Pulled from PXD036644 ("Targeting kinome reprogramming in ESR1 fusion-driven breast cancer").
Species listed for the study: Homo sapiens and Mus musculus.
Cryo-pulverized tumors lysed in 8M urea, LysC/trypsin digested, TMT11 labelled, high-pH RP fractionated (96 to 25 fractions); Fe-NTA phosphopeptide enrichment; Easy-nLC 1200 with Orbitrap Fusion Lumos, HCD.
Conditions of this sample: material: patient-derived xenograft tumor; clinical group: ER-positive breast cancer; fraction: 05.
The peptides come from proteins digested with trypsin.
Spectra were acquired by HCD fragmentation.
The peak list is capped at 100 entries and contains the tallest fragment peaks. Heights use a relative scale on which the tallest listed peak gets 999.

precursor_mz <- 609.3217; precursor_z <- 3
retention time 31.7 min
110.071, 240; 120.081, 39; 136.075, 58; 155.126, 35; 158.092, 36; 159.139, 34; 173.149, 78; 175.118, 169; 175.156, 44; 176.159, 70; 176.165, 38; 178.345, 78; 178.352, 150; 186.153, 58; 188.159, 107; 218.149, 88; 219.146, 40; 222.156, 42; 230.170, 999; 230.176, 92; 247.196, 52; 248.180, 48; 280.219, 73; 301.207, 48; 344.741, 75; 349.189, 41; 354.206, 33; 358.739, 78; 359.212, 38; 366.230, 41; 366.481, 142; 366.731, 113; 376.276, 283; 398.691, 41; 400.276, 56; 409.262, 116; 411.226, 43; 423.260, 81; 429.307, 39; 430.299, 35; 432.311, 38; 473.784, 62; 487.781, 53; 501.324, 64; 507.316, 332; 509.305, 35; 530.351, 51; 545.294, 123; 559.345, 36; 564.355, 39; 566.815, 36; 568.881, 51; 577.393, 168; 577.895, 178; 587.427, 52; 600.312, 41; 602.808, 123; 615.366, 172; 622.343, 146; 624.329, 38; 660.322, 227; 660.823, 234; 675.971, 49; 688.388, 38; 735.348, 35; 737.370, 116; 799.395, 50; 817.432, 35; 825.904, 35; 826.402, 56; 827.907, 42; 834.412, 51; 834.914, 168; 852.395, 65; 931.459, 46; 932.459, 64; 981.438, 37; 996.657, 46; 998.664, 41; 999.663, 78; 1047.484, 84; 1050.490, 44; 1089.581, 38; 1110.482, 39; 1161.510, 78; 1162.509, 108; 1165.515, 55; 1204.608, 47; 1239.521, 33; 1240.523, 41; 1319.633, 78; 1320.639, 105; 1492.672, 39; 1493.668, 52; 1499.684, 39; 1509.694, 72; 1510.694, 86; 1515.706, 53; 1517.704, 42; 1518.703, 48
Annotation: 376.276 is y1, 507.316 is y2, 622.343 is y3, 737.370 is y4, 852.395 is y5, 981.438 is y6, 1110.482 is y7, 1239.521 is y8, 587.427 is b1, 358.739 is b2^2+, 423.260 is b3^2+, 487.781 is b4^2+, 1089.581 is b5, 545.294 is b5^2+, 1204.608 is b6, 602.808 is b6^2+, 1319.633 is b7, 660.322 is b7^2+, 230.170 is whole tag, 660.823 is b7^2+ isotope, 1240.523 is y8 isotope, 1320.639 is b7 isotope
What it could be:
1. [+229.1629]-K[+229.1629]EEEDDDMK[+229.1629], probability 99%
Modifications: a TMT 6/10/11-plex tag on the N-terminus, a TMT 6/10/11-plex tag on K1 and a TMT 6/10/11-plex tag on K9
Chemical formula: C68[13C]12H131N14[15N]3O28S
Intensity explained: 39%
Bonds covered: 8 of 8
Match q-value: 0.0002